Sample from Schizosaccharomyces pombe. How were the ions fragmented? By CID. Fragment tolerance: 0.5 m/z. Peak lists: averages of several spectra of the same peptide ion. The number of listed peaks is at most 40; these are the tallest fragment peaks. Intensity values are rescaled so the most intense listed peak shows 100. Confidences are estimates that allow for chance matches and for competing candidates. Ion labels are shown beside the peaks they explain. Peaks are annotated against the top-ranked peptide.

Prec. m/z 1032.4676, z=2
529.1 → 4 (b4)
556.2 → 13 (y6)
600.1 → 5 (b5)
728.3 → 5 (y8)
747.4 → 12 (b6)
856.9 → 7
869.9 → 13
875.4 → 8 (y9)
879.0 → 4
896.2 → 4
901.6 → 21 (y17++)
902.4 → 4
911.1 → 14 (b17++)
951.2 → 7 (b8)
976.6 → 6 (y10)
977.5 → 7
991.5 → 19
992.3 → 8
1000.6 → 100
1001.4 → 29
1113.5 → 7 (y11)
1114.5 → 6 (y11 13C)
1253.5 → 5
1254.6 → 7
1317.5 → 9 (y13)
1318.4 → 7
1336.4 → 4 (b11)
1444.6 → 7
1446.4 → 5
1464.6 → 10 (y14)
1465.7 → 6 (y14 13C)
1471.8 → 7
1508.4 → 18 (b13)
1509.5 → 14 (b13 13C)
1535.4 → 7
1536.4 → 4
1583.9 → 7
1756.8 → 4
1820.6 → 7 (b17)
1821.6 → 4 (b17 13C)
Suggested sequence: YVHEAFGM[Oxidation]HTFGDSGPAPK [99%]
PTMs: oxidation on M8
Elemental formula: C93H130N24O28S
Theoretical neutral mass: 2062.9207 Da
Matched intensity: 41%
Cleavages seen: 10 of 18
Source protein: Probable transketolase (SPBC2G5.05, Q9URM2)
Protein's organism: Schizosaccharomyces pombe
Order taken from the database: Y1-V2, H3-E4, G7-M8, G12-D13, S14-A17, P18-K19